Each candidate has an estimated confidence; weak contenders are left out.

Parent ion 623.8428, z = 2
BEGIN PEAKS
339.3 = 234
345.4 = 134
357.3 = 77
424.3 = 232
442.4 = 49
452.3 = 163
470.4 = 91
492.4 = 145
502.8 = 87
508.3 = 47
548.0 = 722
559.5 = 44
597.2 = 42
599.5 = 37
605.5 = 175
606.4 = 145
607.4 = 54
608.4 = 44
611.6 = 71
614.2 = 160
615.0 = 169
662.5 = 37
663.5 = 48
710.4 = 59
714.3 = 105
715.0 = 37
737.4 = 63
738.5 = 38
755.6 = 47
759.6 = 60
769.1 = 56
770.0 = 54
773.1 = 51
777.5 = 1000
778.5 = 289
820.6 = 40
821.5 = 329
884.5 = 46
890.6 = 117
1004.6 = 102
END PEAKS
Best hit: ELNIDGLFGLR
P(correct): 99%
Mods: none; Formula: C56H91N15O17; Intensity explained: 57%; Observed mass: 1245.671 Da; Order not shown by the fragments: G9-R11
Ion assignments:
777.5,y7
778.5,y7 isotope
339.3,b3-H2O
605.5,y5
615.0,precursor-H2O^2+
452.3,b4-H2O
492.4,y4
345.4,y3
890.6,y8
1004.6,y9
470.4,b4
502.8,y9^2+
357.3,b3
737.4,b7-H2O
759.6,y7-H2O
442.4,a4
755.6,b7
884.5,b8-H2O
559.5,y10^2+
662.5,y6

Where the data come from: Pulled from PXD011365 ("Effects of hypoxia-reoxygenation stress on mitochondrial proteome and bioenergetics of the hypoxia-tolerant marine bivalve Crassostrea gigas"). The sample comes from Magallana gigas. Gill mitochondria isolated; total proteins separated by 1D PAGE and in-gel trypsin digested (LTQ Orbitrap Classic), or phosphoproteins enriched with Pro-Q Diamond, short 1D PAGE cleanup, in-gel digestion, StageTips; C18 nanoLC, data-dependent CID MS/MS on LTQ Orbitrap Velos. Recorded for this sample: material: gill mitochondria; extract: phosphoprotein-enriched mitochondrial proteins. Cleaved with trypsin. Tandem mass spectra were obtained by CID. Fragment masses are of low resolution, good to about 0.5 m/z.